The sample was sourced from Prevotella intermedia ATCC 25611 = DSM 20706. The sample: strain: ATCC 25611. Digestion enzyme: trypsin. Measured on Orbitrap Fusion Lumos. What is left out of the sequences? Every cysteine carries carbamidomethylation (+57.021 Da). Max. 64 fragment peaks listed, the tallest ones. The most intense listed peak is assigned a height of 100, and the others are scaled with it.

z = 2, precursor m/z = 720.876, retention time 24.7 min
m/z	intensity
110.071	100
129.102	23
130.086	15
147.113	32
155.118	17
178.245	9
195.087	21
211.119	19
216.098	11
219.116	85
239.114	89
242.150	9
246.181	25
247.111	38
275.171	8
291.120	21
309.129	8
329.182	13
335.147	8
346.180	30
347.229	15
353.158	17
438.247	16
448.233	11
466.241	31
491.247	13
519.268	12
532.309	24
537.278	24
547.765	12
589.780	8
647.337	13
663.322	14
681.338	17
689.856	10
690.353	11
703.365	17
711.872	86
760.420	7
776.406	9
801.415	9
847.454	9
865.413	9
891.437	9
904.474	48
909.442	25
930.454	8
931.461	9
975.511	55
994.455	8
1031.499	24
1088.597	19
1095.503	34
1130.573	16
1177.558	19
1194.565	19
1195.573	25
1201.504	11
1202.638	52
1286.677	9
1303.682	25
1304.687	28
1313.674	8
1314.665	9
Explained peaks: 147.113 -> y1, 246.181 -> y2, 347.229 -> y3, 532.309 -> y5, 647.337 -> y6, 760.420 -> y7, 847.454 -> y8, 904.474 -> y9, 975.511 -> y10, 1088.597 -> y11, 1202.638 -> y12, 1303.682 -> y13, 239.114 -> b2, 353.158 -> b3, 466.241 -> b4, 537.278 -> b5, 681.338 -> b7, 909.442 -> b9, 547.765 -> b11^2, 1195.573 -> b12, 129.102 -> y1-18, 130.086 -> y1-17, 335.147 -> b3-18, 448.233 -> b4-18, 519.268 -> b5-18, 663.322 -> b7-18, 776.406 -> b8-18, 891.437 -> b9-18, 1177.558 -> b12-18, 589.780 -> b12-17^2, 211.119 -> a2, 438.247 -> a4, 711.872 -> parent-18^2, 216.098 -> internal TN, 242.150 -> internal LAG, 329.182 -> internal TNL, 110.071 -> Imm-H, 1304.687 -> y13 isotope
Possible identities:
#1 HTNLAGSIDNATVK | near certain, 99%
Modifications: none; Theoretical neutral mass: 1439.7369 Da; Bond coverage: 12 of 13; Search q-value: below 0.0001; Neutral mass: 1439.737 Da; Order taken from the database: N10-A11